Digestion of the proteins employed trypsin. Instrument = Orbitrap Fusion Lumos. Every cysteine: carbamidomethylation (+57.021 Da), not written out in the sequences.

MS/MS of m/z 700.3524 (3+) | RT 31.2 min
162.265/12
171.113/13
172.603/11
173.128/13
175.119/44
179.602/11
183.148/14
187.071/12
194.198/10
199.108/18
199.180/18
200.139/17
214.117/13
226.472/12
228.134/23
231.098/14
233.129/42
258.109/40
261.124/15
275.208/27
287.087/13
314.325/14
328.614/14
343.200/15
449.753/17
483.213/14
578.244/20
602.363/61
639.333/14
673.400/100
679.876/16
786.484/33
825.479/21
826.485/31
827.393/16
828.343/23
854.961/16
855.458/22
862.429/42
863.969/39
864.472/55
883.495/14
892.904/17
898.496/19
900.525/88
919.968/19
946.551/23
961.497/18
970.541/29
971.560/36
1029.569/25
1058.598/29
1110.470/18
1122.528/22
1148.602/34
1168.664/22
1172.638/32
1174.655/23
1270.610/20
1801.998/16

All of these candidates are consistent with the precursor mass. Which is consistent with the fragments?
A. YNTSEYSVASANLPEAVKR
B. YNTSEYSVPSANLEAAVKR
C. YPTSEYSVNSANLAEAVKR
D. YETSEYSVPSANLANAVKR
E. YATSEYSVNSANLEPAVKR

YPTSEYSVNSANLAEAVKR, listed as C. Count the b and y ions that match: 2 for A, 6 for B, 13 for C, 1 for D and 1 for E.

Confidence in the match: 99%
Explained peaks: y6 = 673.40; y8 = 900.53; y5 = 602.36; y1 = 175.12; a2 = 233.13; y9 = 971.56; y7 = 786.48; y11 = 1172.64; y10 = 1058.60; b7 = 828.34; b5 = 578.24; y17^2 = 919.97; b10-H2O = 1110.47; y13^2 = 679.88; b2 = 261.12; y8-NH3 = 883.50